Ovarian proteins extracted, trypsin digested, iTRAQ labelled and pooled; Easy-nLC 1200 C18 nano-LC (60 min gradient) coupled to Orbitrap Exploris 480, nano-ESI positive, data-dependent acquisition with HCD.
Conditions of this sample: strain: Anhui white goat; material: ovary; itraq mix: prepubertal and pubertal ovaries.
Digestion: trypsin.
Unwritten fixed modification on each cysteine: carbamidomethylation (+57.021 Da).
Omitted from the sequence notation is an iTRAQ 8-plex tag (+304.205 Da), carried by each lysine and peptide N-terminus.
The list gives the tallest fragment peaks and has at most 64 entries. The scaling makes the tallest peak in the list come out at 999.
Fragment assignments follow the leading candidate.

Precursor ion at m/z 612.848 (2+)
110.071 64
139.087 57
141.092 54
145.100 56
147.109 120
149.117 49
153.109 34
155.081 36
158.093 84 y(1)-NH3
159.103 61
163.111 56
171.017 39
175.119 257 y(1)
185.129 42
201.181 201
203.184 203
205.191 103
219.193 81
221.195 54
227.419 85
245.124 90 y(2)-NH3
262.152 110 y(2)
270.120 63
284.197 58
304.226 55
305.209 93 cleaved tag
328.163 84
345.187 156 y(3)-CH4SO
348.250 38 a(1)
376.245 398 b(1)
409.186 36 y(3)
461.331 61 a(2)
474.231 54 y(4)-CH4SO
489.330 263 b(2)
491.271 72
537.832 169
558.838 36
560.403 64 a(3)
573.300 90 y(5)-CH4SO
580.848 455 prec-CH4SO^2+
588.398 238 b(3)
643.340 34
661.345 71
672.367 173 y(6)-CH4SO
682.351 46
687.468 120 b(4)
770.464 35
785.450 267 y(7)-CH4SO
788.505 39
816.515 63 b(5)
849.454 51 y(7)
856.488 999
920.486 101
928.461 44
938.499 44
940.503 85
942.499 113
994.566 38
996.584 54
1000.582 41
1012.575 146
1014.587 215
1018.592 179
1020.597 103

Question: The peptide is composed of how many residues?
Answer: The peptide is 8 residues long.

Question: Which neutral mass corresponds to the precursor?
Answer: The expression (m/z − 1.00728) × 2 evaluates to 1223.681 Da.

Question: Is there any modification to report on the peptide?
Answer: Yes, the peptide is modified: oxidation on M6.

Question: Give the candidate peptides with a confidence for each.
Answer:
1. ALVVEM(+15.99)SR | secure